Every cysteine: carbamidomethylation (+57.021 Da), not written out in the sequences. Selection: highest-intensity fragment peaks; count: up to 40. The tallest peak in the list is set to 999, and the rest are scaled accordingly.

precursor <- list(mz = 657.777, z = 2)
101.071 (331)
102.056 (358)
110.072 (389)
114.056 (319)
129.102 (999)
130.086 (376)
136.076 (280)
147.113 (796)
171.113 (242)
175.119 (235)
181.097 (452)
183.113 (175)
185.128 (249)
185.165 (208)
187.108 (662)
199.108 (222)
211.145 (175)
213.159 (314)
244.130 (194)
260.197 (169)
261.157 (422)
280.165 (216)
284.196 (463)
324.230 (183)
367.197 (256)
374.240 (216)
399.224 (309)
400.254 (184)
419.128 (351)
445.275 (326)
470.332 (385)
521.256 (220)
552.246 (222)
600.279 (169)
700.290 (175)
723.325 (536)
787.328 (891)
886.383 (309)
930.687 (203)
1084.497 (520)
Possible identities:
* DDPTVSAM(ox)DGYK	0.99
Calculated mass: 1313.5445 Da
Bond coverage: 5 of 11
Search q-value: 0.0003
From protein: CD166 antigen homolog A (alcama, Q90460)
Organism: Danio rerio
Residues the ladder does not order: P3-V5, A7-D9, G10-Y11
Peak annotations:
* 129.10 = y1-H2O
* 130.09 = y1-NH3
* 136.08 = immonium Y
* 147.11 = y1
* 367.20 = y3
* 700.29 = y6
* 723.33 = y7-CH4SO
* 787.33 = y7
* 1084.50 = y10

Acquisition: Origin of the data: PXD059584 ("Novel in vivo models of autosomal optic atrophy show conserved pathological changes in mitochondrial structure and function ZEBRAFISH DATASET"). The sample derives from Danio rerio. Experimental condition: material: larval heads. Protease used: trypsin. The instrument was Q Exactive. The software merged each recognised isotope cluster into one peak at charge 1.